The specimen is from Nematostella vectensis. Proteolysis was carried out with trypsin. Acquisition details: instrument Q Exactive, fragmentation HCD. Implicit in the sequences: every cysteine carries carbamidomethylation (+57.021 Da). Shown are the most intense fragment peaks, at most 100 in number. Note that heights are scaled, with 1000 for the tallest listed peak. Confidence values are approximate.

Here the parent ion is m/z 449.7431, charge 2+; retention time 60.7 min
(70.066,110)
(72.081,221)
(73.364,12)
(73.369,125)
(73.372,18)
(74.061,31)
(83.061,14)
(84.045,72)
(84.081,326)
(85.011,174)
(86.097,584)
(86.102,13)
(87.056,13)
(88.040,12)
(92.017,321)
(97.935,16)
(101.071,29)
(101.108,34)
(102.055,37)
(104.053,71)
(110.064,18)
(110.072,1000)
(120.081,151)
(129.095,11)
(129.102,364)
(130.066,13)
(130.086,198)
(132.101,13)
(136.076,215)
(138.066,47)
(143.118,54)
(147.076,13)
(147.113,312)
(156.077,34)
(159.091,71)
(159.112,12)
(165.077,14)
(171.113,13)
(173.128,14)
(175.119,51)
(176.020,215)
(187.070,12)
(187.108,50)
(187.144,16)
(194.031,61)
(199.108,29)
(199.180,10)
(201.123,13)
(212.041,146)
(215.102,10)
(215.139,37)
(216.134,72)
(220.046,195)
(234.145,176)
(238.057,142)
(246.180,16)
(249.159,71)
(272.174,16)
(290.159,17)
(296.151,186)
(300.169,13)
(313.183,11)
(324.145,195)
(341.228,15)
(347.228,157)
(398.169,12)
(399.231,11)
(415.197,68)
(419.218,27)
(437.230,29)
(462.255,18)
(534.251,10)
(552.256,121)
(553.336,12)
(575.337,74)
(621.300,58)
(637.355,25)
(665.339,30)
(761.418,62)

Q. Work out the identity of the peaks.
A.
  147.113 y1+ +K
  234.145 y2+ +S
  347.228 y3+ +L
  462.255 y4+ +D
  575.337 y5+ +L
  761.418 y6+ +W
  324.145 b2+ +HW
  437.230 b3+ +L
  552.256 b4+ +D
  665.339 b5+ +L
  129.102 y1-H2O+
  130.086 y1-NH3+
  216.134 y2-H2O+
  419.218 b3-H2O+
  534.251 b4-H2O+
  296.151 a2+
  173.128 internal LS-CO
  201.123 internal LS
  272.174 internal WL-CO
  300.169 internal WL
  415.197 internal WLD
  84.081 K-NH3 immonium
  86.097 L/I immonium
  88.040 D immonium
  101.108 K immonium
  110.072 H immonium
  159.091 W immonium

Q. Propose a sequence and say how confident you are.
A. HWLDLSK
Estimated probability: 99%

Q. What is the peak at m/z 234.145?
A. m/z 234.145 is due to y2+, that is, the last 2 residues (SK), charge 1+.